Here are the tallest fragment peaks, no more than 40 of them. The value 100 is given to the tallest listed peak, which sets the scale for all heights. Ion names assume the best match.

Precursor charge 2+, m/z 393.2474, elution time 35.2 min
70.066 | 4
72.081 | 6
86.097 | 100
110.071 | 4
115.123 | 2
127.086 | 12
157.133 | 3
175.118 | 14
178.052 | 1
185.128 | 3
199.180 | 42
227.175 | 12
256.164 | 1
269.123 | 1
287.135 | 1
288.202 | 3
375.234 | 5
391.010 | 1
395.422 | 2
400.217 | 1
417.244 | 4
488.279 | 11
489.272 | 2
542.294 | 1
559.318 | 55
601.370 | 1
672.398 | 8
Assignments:
175.118  y1 +R
417.244  y3 +LE
488.279  y4 +A
559.318  y5 +A
672.398  y6 +L
227.175  b2 +LL
287.135  y2-NH3
400.217  y3-NH3
542.294  y5-NH3
199.180  a2
157.133  internal-LA-CO
185.128  internal-LA
256.164  internal-LAA
86.097  imm. L/I
Best hit: LLAALER - 0.85; or anything else - 0.15
PTMs: none; Error: -0.6 ppm; Explained intensity: 85%; Bond coverage: 5 of 6; Neutral mass: 784.480 Da; Order not fixed by the main ion series: L5-E6

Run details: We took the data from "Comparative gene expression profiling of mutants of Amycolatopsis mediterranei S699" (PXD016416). Biological source: Amycolatopsis mediterranei S699. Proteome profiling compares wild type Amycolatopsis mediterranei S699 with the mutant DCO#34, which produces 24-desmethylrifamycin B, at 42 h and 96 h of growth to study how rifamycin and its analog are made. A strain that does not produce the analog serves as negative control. Conditions of this sample: material: cells. Digested with trypsin. Recorded on Q Exactive.